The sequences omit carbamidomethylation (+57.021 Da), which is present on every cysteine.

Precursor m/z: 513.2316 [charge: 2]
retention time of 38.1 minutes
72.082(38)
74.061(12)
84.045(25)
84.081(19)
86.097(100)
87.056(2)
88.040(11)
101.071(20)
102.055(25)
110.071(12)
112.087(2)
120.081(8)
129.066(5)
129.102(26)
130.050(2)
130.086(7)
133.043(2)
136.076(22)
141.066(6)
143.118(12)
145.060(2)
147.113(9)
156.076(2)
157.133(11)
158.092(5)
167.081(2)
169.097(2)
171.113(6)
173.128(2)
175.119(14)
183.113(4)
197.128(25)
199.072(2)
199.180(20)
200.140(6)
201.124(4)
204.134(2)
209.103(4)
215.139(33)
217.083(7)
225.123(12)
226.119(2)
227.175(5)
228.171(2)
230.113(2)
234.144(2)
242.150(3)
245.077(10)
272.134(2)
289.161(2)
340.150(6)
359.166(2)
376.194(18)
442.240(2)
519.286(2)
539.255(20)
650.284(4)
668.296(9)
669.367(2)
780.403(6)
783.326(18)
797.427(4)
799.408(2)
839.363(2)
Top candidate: ELDEYSNR (near certain)
Mods: none
Molecular formula: C42H64N12O18
Calculated mass: 1024.4462 Da
Precursor error: +2.4 ppm
Bonds covered: 6 of 7
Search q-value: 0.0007
Precursor neutral mass: 1024.449 Da
Stretches of unproven order: E1-L2
Fragment annotation: 84.045 -> Imm-E-18, 86.097 -> Imm-L/I, 87.056 -> Imm-N, 88.040 -> Imm-D, 102.055 -> a1, 112.087 -> Imm-R-17, 136.076 -> Imm-Y, 158.092 -> y1-17, 175.119 -> y1, 215.139 -> a2, 217.083 -> int(DE-28), 225.123 -> b2-18, 245.077 -> int(DE), 272.134 -> y2-17, 289.161 -> y2, 340.150 -> b3-18, 359.166 -> y3-17, 376.194 -> y3, 539.255 -> y4, 650.284 -> y5-18, 668.296 -> y5, 783.326 -> y6

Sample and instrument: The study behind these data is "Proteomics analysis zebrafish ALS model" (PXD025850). Material from Danio rerio was analysed. Proteomics of 6 day old zebrafish larvae comparing a stable C9orf72 knockdown line (C9-miR, synthetic miRNA) with wild-type siblings. The study asks how reduced C9orf72 function alters the larval proteome in an ALS/FTD model. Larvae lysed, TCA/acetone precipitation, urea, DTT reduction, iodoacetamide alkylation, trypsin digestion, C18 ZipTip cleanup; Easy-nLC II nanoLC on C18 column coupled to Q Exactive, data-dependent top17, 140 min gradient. Peptides were generated by digestion with trypsin. The instrument was Q Exactive.